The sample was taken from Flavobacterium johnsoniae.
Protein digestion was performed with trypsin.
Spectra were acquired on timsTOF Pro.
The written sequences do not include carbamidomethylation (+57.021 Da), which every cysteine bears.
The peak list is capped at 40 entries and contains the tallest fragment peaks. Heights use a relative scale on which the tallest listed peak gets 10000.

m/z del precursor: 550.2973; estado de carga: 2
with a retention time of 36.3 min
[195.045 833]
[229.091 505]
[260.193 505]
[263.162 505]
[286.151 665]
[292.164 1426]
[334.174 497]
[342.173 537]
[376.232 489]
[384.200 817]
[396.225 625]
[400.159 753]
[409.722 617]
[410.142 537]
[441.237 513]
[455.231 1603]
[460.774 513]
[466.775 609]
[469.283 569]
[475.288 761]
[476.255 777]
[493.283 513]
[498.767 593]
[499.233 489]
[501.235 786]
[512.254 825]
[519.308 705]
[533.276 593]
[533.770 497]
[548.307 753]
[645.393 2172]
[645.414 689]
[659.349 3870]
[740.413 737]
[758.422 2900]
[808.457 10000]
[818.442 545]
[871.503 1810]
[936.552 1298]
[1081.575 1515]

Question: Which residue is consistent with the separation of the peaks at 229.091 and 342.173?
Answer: The separation is 113.082, consistent with leucine or isoleucine (L/I) at residue mass 113.084.

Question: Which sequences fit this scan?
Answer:
- NNLVFHDIK (confident)

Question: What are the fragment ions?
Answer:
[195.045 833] [?]
[229.091 505] [b(2)]
[260.193 505] [y(2)]
[263.162 505] [?]
[286.151 665] [?]
[292.164 1426] [?]
[334.174 497] [?]
[342.173 537] [b(3)]
[376.232 489] [?]
[384.200 817] [VFH internal]
[396.225 625] [?]
[400.159 753] [FHD internal]
[409.722 617] [?]
[410.142 537] [?]
[441.237 513] [?]
[455.231 1603] [?]
[460.774 513] [?]
[466.775 609] [?]
[469.283 569] [?]
[475.288 761] [?]
[476.255 777] [?]
[493.283 513] [y(8)^2]
[498.767 593] [?]
[499.233 489] [?]
[501.235 786] [?]
[512.254 825] [?]
[519.308 705] [?]
[533.276 593] [?]
[533.770 497] [?]
[548.307 753] [?]
[645.393 2172] [?]
[645.414 689] [?]
[659.349 3870] [y(5)]
[740.413 737] [y(6)-H2O]
[758.422 2900] [y(6)]
[808.457 10000] [?]
[818.442 545] [?]
[871.503 1810] [y(7)]
[936.552 1298] [?]
[1081.575 1515] [?]
Likely interfering peptide: YKYGITLGGK, 2+, precursor 550.31. Ions: 292.164 (b(2)) | 455.231 (b(3)) | 475.288 (y(5)) | 645.393 (y(7)) | 808.457 (y(8)) | 936.552 (y(9))